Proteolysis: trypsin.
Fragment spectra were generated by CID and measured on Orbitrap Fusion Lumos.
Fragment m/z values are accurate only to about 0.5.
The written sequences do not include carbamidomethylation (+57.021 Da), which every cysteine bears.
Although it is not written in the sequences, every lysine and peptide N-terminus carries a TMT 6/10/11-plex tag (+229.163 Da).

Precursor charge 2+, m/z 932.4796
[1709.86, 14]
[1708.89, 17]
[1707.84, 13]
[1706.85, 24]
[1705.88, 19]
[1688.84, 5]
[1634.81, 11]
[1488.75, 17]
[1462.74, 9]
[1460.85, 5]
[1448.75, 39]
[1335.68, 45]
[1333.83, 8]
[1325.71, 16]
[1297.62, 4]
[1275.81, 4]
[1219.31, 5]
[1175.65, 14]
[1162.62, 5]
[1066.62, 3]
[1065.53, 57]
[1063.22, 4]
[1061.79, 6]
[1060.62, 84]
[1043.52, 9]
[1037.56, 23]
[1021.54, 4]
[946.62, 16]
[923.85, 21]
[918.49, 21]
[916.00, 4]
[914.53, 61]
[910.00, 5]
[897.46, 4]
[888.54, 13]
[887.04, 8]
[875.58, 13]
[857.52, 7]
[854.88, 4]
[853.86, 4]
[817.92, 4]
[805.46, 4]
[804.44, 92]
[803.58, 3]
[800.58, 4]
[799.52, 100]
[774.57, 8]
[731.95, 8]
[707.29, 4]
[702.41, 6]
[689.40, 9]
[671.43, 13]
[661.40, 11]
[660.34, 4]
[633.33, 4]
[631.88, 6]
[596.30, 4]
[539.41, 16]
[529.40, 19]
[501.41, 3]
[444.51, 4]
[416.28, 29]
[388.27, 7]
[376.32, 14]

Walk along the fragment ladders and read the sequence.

The precursor at m/z 932.4796, charge 2+, has a neutral mass of 1862.945 Da.

Stepping through the y ions from the C-terminus, beginning from water plus a proton (19.018):
y1 376.32: +357.30 = K(+229.16)
y2 539.41: +163.09 = Y
y3 702.41: +163.00 = Y
y4 799.52: +97.11 = P
y5 946.62: +147.10 = F
y6 1060.62: +114.00 = N
y7 1175.65: +115.03 = D
y8 1335.68: +160.03 = C(+57.02)
y9 1448.75: +113.07 = L/I
Beyond the last y ion, up to the whole peptide (MH+): 415.20 = W with the terminal +229.16

b series (read from the N-terminus; start 1.007, a proton):
b1 416.28: +415.27 = W with the terminal +229.16
b2 529.40: +113.12 = L/I
b3 689.40: +160.00 = C(+57.02)
b4 804.44: +115.04 = D
b5 918.49: +114.05 = N
b6 1065.53: +147.04 = F
b7 1162.62: +97.09 = P
b8 1325.71: +163.09 = Y
b9 1488.75: +163.04 = Y
What is left from the last b ion to MH+ less water: 357.19 = K(+229.16)

Peptide matched to the spectrum: WICDNFPYYK, computed mass 1862.943 Da. The steps do not tell L from I, so the letters chosen there are not shown by the ladders.

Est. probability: 0.99
Interpreted peaks: 376.32 y1 | 388.27 a1 | 416.28 b1 | 501.41 a2 | 529.40 b2 | 539.41 y2 | 661.40 a3 | 671.43 b3-H2O | 689.40 b3 | 702.41 y3 | 799.52 y4 | 800.58 y4 isotope | 804.44 b4 | 805.46 b4 isotope | 918.49 b5 | 923.85 p-H2O^2 | 946.62 y5 | 1037.56 a6 | 1043.52 y6-NH3 | 1060.62 y6 | 1061.79 y6 isotope | 1065.53 b6 | 1066.62 b6 isotope | 1162.62 b7 | 1175.65 y7 | 1297.62 a8 | 1325.71 b8 | 1335.68 y8 | 1448.75 y9 | 1488.75 b9